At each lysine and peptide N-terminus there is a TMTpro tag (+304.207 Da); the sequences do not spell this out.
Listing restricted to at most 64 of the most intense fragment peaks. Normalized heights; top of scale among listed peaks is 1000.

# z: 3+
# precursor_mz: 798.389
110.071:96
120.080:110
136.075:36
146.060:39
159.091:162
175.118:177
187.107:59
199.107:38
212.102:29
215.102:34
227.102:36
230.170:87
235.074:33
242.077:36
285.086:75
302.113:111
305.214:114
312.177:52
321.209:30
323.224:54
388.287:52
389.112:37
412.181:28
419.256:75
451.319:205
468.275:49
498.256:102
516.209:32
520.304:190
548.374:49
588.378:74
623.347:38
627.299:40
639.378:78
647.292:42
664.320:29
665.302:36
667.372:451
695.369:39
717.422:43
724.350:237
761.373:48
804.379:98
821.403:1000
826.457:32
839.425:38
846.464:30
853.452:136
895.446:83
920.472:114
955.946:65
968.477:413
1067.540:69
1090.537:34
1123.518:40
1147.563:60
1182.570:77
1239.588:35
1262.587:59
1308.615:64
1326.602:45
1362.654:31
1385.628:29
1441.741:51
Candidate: NTFWDVDGSM(ox)VPPEWHR (prob. 0.90)
Calculated monoisotopic mass: 2392.1231 Da
Intensity explained: 74%
Protein match: NADH dehydrogenase [ubiquinone] 1 alpha subcomplex subunit 12 (Ndufa12, Q7TMF3)
Location: 72-88
Species: Mus musculus
Residues the ladder does not order: S9-M10
Fragment assignments: 175.118 y1; 312.177 y2; 498.256 y3; 627.299 y4; 724.350 y5; 821.403 y6; 920.472 y7; 419.256 b1; 520.304 b2; 667.372 b3; 853.452 b4; 968.477 b5; 1067.540 b6; 1182.570 b7; 1239.588 b8; 804.379 y6-NH3; 1090.537 y9-CH4SO; 1147.563 y10-CH4SO; 1262.587 y11-CH4SO; 1308.615 b9-H2O; 639.378 a3; 187.107 internal-DV-CO; 199.107 internal-PE-CO; 215.102 internal-DV; 227.102 internal-PE; 235.074 internal-SM(ox); 302.113 internal-WD; 516.209 internal-WDVD; 647.292 internal-PPEWH; 110.071 H immonium; 120.080 F immonium; 159.091 W immonium; 305.214 intact tag

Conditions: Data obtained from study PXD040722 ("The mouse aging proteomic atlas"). Taxon: Mus musculus. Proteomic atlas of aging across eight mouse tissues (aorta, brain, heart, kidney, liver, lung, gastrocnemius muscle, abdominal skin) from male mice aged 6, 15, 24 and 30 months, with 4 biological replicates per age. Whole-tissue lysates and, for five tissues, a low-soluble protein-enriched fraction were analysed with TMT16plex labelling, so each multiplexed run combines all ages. Enzymatic digestion was performed using trypsin. These spectra were measured on Orbitrap Fusion Lumos.